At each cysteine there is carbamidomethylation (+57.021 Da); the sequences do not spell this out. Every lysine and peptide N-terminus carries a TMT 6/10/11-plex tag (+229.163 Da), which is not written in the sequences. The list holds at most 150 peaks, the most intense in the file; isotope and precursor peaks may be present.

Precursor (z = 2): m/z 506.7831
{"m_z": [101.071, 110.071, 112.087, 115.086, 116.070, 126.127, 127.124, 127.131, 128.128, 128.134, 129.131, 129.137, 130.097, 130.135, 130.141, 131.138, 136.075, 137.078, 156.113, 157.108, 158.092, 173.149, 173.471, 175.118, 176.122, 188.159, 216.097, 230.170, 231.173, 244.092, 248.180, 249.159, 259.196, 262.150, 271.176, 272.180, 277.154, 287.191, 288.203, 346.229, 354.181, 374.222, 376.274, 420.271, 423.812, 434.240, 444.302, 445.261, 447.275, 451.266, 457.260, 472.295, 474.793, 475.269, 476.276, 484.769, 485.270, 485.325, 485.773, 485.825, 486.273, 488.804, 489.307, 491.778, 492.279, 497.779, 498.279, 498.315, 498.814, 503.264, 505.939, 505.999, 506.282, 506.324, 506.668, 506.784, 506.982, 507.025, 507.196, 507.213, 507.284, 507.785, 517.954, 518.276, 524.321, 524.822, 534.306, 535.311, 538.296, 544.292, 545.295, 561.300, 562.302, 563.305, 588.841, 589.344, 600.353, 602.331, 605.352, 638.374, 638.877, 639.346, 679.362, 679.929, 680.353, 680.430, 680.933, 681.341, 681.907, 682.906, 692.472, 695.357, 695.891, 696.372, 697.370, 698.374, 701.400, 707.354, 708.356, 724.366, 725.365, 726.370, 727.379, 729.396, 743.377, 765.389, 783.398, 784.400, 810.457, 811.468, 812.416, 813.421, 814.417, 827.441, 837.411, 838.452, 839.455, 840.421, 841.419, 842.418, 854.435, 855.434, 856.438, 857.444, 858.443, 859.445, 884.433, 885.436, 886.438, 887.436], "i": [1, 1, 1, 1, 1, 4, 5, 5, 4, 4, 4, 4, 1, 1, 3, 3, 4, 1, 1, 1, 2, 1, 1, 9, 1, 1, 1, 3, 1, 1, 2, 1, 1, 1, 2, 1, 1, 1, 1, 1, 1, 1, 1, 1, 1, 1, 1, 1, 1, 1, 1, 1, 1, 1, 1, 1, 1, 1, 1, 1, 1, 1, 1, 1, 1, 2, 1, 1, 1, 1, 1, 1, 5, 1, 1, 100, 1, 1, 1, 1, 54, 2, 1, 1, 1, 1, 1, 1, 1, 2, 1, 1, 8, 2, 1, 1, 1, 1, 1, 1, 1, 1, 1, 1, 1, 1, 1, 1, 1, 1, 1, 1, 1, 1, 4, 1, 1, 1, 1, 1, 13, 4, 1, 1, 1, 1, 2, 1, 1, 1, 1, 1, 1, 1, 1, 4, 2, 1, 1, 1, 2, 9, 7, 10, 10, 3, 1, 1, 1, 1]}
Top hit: GSTSYLR, almost certain
Modifications: only the fixed ones
Molecular formula: C41[13C]4H74N11[15N]O14
Precursor mass error: -3.5 ppm
Observed mass: 1011.552 Da
Assignments: parent++ 506.784 | b5 725.365 | y1 175.118 | b4 562.302 | reporter 127.124 | reporter 127.131 | b5 13C 726.370 | reporter 128.134 | a5 697.370 | reporter 128.128 | reporter 129.137 | reporter 126.127 | reporter 129.131 | b6 838.452 | Imm-Y 136.075 | tag ion 230.170 | reporter 131.138 | reporter 130.141 | y2-NH3 271.176 | parent-H2O++ 497.779 | y1-NH3 158.092 | b4-H2O 544.292 | b6 13C 839.455 | b4 13C 563.305 | b5-H2O 707.354 | a6 810.457 | a5 13C 698.374 | b3 475.269 | a4 534.306 | parent-H2O++ 13C 498.279 | y4 538.296 | y5 639.346 | Imm-R-NH3 112.087 | b2 374.222 | y2 288.203 | b5 13C2 727.379 | y3-NH3 434.240 | b5-H2O 13C 708.356 | b1 287.191 | y1-H2O 157.108 | b4-H2O 13C 545.295 | y1 13C 176.122 | y3 451.266 | reporter 130.135 | internal YL 277.154 | internal YL-CO 249.159 | a1 259.196 | b3-H2O 457.260 | tag ion 13C 231.173 | Imm-Y 13C 137.078 | a3 447.275 | b3 13C 476.276 | a4 13C 535.311 | a2 346.229 | y2-NH3 13C 272.180

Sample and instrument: Sample organism: Thermochaetoides thermophila. Sample conditions: strain: CGMCC 3.17990; material: mycelium; medium: CCM medium; time: 3 days growth; temperature: 30, 50 and 55 °C mixed in one TMT set; fraction: 14. The protease used was trypsin. The peptide ions were fragmented by HCD; the mass spectrometer was Q Exactive Plus.